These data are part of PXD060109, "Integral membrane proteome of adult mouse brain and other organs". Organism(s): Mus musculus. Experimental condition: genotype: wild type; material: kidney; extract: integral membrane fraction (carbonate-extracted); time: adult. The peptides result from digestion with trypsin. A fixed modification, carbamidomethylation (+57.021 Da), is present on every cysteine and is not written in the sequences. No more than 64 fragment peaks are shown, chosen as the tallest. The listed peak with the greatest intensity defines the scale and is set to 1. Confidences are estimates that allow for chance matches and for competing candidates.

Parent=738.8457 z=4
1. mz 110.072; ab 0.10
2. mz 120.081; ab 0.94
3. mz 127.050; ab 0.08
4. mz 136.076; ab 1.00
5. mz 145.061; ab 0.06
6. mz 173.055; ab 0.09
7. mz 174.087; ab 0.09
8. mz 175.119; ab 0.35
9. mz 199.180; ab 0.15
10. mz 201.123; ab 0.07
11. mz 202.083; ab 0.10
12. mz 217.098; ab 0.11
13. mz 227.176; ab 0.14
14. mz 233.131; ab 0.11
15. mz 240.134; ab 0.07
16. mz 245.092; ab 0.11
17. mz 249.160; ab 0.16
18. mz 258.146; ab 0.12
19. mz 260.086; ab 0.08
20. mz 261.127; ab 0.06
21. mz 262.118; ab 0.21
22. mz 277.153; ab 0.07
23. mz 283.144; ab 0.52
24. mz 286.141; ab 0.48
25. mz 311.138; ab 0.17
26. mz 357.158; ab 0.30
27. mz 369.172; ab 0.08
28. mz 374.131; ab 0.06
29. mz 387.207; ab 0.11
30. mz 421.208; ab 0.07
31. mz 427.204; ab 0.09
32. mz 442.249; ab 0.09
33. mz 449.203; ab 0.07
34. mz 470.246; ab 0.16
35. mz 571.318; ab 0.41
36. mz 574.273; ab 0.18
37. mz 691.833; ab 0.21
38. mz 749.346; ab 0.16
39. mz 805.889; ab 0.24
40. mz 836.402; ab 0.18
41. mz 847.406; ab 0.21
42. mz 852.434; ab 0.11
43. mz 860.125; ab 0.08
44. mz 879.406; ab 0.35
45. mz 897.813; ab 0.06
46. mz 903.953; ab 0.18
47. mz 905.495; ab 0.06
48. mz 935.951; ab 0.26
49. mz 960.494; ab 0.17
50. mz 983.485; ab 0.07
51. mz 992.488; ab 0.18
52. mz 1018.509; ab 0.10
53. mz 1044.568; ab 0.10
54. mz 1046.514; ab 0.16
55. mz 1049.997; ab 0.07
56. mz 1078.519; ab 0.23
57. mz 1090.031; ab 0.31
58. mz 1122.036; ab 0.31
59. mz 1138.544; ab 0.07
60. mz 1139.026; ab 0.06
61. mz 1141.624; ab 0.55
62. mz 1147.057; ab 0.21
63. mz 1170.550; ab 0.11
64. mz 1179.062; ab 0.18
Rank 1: GDIYFNSGDLLM[+15.9949]IDRENFVYFHDR
Conf.: 0.99
Molecular formula: C133H190N34O41S
Mass error: -0.4 ppm
Cleavages seen: 18 of 23
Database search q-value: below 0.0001
From protein: Long-chain fatty acid transport protein 2 (Slc27a2, O35488)
Residues: 457-480
Precursor neutral mass: 2951.354 Da
Stretches of unproven order: G1-D2, R15-F18, H22-D23
Fragment assignments: 175.12: y1; 427.20: y3; 574.27: y4; 369.17: y5(2+); 836.40: y6; 691.83: y10(2+); 749.35: y11(2+); 805.89: y12(2+); 879.41: y13(2+); 935.95: y14(2+); 992.49: y15(2+); 1050.00: y16(2+); 1078.52: y17(2+); 1122.04: y18(2+); 1179.06: y19(2+); 173.06: b2; 286.14: b3; 449.20: b4; 847.41: y13-CH4SO(2+); 903.95: y14-CH4SO(2+); 960.49: y15-CH4SO(2+); 1046.51: y17-CH4SO(2+); 1090.03: y18-CH4SO(2+); 1147.06: y19-CH4SO(2+); 1170.55: y19-NH3(2+); 145.06: a2; 258.15: a3; 421.21: a4; 174.09: int. NS-CO; 199.18: int. LL-CO; 202.08: int. NS; 227.18: int. LL; 233.13: int. LM[+15.9949]-CO; 249.16: int. IY-CO; 260.09: int. SGD; 261.13: int. LM[+15.9949]; 262.12: int. FN; 277.15: int. IY; 283.14: int. YF-CO; 311.14: int. YF; 374.13: int. NSGD; 110.07: Imm-H; 120.08: Imm-F; 136.08: Imm-Y